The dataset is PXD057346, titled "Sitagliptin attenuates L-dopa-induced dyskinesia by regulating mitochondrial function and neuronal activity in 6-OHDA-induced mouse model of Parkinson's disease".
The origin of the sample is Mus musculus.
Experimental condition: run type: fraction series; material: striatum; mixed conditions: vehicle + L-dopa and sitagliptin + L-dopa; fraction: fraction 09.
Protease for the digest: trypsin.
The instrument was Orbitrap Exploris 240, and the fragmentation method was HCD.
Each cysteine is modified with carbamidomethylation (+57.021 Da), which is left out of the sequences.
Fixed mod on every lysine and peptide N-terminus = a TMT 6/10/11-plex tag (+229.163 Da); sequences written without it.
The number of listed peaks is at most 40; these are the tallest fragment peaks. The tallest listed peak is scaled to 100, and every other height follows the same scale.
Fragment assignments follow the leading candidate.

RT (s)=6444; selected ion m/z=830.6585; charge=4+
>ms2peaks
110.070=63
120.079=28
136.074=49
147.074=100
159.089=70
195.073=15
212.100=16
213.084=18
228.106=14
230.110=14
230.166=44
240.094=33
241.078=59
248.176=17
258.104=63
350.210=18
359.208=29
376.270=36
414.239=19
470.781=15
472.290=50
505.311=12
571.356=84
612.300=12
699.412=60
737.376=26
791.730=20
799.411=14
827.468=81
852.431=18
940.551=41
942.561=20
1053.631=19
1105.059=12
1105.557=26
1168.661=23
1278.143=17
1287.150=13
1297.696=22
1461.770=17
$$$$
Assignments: {"y1+": 147.074, "b1+": 359.208, "b2+": 472.290, "b3+": 571.356, "b4+": 699.412, "b5+": 827.468, "b6+": 940.551, "b7+": 1053.631, "b8+": 1168.661, "b9+": 1297.696, "b11++": 799.411, "b17++": 1105.059, "y2-H2O+": 258.104, "b20-NH3++": 1278.143, "internal TQ-H2O": 212.100, "internal PD": 213.084, "internal TQ": 230.110, "imm H": 110.070, "imm Y": 136.074, "imm W": 159.089, "whole tag": 230.166, "b17++ iso1": 1105.557}
Interpretation: EIVQQLIDEYHAATRPDYISWGTQEQ
Estimated probability: 90%
Modified residues: only the fixed ones
Elemental formula: C145[13C]4H224N37[15N]O48
Theoretical neutral mass: 3318.6360 Da
Precursor mass error: -9.4 ppm
Bond coverage: 12 of 25
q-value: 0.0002
Order not shown by the fragments: Y10-H11, A12-D17, Y18-E25